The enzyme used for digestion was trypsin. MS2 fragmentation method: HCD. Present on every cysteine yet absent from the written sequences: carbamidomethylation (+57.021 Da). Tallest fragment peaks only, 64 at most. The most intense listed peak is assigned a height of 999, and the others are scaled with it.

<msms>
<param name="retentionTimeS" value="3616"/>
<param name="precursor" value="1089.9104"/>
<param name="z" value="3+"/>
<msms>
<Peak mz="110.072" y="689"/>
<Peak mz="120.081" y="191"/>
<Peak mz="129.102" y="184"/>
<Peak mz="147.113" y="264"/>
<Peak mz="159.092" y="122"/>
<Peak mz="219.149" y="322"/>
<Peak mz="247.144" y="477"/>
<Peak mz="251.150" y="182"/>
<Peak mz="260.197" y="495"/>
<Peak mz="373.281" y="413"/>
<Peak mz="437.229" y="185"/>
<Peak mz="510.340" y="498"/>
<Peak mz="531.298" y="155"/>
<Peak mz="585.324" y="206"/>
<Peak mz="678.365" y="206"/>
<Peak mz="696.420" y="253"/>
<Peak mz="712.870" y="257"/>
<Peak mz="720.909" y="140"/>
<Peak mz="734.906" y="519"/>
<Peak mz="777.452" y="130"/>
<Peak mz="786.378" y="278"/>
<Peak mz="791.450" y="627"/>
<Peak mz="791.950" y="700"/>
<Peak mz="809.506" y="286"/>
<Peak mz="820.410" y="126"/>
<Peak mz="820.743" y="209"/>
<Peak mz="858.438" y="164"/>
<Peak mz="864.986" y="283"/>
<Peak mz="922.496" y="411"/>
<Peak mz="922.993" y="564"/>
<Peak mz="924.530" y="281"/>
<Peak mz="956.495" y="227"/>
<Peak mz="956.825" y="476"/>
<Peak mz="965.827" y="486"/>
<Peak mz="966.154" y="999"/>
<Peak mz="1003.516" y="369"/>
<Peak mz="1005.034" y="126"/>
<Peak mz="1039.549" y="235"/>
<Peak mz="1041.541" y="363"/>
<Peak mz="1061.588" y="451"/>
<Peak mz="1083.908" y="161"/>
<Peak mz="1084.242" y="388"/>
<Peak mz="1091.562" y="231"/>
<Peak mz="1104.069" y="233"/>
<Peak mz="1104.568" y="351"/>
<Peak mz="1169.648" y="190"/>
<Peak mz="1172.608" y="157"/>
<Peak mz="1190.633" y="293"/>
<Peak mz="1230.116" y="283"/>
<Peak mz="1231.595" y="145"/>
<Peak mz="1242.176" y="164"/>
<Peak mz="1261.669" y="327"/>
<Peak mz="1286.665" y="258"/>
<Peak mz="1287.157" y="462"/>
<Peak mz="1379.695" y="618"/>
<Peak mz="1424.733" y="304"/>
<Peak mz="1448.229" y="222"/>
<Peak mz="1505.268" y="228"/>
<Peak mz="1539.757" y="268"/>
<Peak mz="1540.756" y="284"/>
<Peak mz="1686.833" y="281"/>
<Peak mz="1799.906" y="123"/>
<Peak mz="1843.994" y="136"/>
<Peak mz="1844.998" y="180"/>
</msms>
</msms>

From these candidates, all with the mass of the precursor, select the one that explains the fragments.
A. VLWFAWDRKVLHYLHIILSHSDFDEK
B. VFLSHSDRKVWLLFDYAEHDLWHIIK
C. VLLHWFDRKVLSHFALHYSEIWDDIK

Select B (VFLSHSDRKVWLLFDYAEHDLWHIIK). Tally of matched b and y ions: 1 for A, 33 for B and 2 for C.

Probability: 0.99
Peak identities: 147.113 -> y1, 260.197 -> y2, 373.281 -> y3, 510.340 -> y4, 696.420 -> y5, 809.506 -> y6, 924.530 -> y7, 1061.588 -> y8, 531.298 -> y8^2, 1190.633 -> y9, 1261.669 -> y10, 1424.733 -> y11, 712.870 -> y11^2, 1539.757 -> y12, 1686.833 -> y13, 1799.906 -> y14, 247.144 -> b2, 786.378 -> b7, 1169.648 -> b10, 585.324 -> b10^2, 678.365 -> b11^2, 734.906 -> b12^2, 791.450 -> b13^2, 864.986 -> b14^2, 1843.994 -> b15, 922.496 -> b15^2, 1039.549 -> b17^2, 1104.069 -> b18^2, 1172.608 -> b19^2, 1230.116 -> b20^2, 1286.665 -> b21^2, 1379.695 -> b22^2, 1448.229 -> b23^2, 129.102 -> y1-H2O, 219.149 -> a2, 1083.908 -> precursor-H2O^3, 1084.242 -> precursor-NH3^3, 251.150 -> int. HI, 437.229 -> int. LWH, 110.072 -> Imm-H, 120.081 -> Imm-F, 159.092 -> Imm-W, 791.950 -> b13^2 iso1, 922.993 -> b15^2 iso1, 1104.568 -> b18^2 iso1, 1287.157 -> b21^2 iso1, 1540.756 -> y12 iso1, 1844.998 -> b15 iso1